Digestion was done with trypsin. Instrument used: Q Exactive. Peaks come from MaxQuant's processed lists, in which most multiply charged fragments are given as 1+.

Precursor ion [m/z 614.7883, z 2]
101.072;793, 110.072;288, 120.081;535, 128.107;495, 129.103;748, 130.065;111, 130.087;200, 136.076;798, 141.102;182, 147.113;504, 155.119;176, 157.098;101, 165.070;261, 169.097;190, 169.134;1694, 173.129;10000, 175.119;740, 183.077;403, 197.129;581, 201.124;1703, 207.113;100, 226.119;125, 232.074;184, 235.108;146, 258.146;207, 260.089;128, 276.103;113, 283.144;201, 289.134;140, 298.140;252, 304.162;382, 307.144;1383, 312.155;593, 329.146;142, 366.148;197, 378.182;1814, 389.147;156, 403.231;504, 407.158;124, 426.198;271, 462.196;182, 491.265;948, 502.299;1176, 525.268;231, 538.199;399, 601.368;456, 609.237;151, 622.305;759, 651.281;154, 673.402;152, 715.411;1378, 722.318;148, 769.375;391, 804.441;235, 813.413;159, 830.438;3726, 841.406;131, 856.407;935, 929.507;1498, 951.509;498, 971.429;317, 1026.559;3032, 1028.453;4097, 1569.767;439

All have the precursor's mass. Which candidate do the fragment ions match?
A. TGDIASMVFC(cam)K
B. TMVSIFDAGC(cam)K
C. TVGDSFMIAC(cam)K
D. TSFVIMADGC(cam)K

(C)

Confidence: firm
Identified fragments:
147.113: y1 +K
307.144: y2 +C(cam)
378.182: y3 +A
491.265: y4 +I
622.305: y5 +M
769.375: y6 +F
856.407: y7 +S
971.429: y8 +D
1028.453: y9 +G
201.124: b2 +TV
258.146: b3 +G
129.103: y1-H2O
130.087: y1-NH3
289.134: y2-H2O
173.129: a2
157.098: VG internal
207.113: SF-CO internal
232.074: AC(cam) internal
235.108: SF internal
260.089: GDS internal
366.148: SFM internal
407.158: GDSF internal
120.081: Imm-F